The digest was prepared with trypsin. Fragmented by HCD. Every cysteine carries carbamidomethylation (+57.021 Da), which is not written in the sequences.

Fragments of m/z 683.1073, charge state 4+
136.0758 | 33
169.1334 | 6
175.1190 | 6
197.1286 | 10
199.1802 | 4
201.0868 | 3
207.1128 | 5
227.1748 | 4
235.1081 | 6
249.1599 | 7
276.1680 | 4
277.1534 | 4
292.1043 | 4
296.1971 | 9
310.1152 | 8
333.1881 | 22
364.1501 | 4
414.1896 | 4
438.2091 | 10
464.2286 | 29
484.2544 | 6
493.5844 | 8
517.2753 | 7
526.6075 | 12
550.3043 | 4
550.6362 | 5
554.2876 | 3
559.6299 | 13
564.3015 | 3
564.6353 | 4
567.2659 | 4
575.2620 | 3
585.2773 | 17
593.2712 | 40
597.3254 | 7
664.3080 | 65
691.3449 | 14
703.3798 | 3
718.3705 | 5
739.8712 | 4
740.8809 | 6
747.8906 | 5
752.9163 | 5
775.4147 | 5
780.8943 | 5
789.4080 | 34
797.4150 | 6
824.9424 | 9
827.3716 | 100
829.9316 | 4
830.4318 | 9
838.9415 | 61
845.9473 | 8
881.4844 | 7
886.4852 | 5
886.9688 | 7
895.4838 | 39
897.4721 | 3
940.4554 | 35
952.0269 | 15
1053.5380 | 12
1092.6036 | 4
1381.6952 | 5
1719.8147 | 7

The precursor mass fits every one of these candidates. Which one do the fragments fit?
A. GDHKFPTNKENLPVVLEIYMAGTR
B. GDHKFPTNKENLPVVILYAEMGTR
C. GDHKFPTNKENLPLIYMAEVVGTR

B, sequence GDHKFPTNKENLPVVILYAEMGTR. How many b and y ions does each candidate match? 18 for A, 24 for B and 10 for C.

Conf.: 99%
Matched peaks: 136.0758 immonium Y | 169.1334 int(PV-CO) | 175.1190 y1 | 197.1286 int(PV) | 199.1802 int(IL-CO) | 201.0868 int(AE) | 207.1128 int(YA-CO) | 227.1748 int(IL) | 235.1081 int(YA) | 249.1599 int(LY-CO) | 276.1680 y2 | 277.1534 int(LY) | 292.1043 b3-H2O | 296.1971 int(PVV) | 310.1152 b3 | 333.1881 y3 | 364.1501 int(YAE) | 414.1896 y7^2 | 438.2091 b4 | 464.2286 y4 | 493.5844 b13^3 | 526.6075 b14^3 | 559.6299 b15^3 | 567.2659 b5-H2O | 575.2620 y5-H2O | 585.2773 b5 | 593.2712 y5 | 597.3254 b16^3 | 664.3080 y6 | 691.3449 b12^2 | 739.8712 b13^2 | 780.8943 b14-NH3^2 | 789.4080 b14^2 | 827.3716 y7 | 829.9316 b15-H2O^2 | 830.4318 b15-NH3^2 | 838.9415 b15^2 | 886.4852 b16-H2O^2 | 886.9688 b16-NH3^2 | 895.4838 b16^2 | 940.4554 y8 | 952.0269 b17^2 | 1053.5380 y9 | 1381.6952 b12